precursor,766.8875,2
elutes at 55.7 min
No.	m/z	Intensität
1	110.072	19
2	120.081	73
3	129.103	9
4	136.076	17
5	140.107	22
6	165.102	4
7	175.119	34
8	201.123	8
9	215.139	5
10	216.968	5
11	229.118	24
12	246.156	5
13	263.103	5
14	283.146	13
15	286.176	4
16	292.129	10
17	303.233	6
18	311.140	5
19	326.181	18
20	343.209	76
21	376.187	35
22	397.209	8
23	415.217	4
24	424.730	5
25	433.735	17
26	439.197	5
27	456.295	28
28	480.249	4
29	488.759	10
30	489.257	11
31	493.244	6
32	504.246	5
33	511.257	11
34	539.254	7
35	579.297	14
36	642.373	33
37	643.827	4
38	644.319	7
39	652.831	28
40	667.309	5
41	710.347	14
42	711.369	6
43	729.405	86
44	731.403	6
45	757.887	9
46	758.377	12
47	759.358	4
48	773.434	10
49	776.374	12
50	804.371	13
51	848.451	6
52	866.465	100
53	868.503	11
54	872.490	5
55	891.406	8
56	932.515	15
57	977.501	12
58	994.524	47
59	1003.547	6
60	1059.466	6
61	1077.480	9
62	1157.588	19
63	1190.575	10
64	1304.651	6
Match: LDFYQHSWLPAR
Conf.: 99%
Could also be: nothing close
Chemical formula: C73H101N19O18
Calculated monoisotopic mass: 1531.7572 Da
Precursor error: +2.1 ppm
Explained intensity: 86%
Bond coverage: 11 of 11
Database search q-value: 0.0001
Protein: MYG1 exonuclease (MYG1, Q9HB07)
Protein positions: 232-243
Protein's organism: Homo sapiens
Observed mass: 1531.760 Da
Peak annotations:
110.07	imm H
120.08	imm F
136.08	imm Y
175.12	y1
201.12	a2
229.12	b2
246.16	y2
263.10	internal DF
283.15	internal FY-CO
292.13	internal YQ
311.14	internal FY
326.18	y3-NH3
343.21	y3
376.19	b3
424.73	y7-H2O²⁺
433.74	y7²⁺
439.20	internal FYQ
456.30	y4
488.76	y8-H2O²⁺
489.26	y8-NH3²⁺
511.26	a4
539.25	b4
579.30	y9²⁺
642.37	y5
643.83	y10-H2O²⁺
644.32	b10²⁺
652.83	y10²⁺
667.31	b5
710.35	y11²⁺
729.41	y6
757.89	p-H2O²⁺
758.38	p-NH3²⁺
776.37	a6
804.37	b6
848.45	y7-H2O
866.47	y7
891.41	b7
977.50	y8-NH3
994.52	y8
1059.47	b8-H2O
1077.48	b8
1157.59	y9
1190.58	b9
1304.65	y10

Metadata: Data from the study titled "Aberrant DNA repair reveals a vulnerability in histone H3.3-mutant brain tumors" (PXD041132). The analysed material came from Homo sapiens. Conditions of this sample: strain: U2OS; material: cells (histone gel bands from total extract). Cleaved with trypsin. The peptide ions were fragmented by HCD; the mass spectrometer was Q Exactive HF.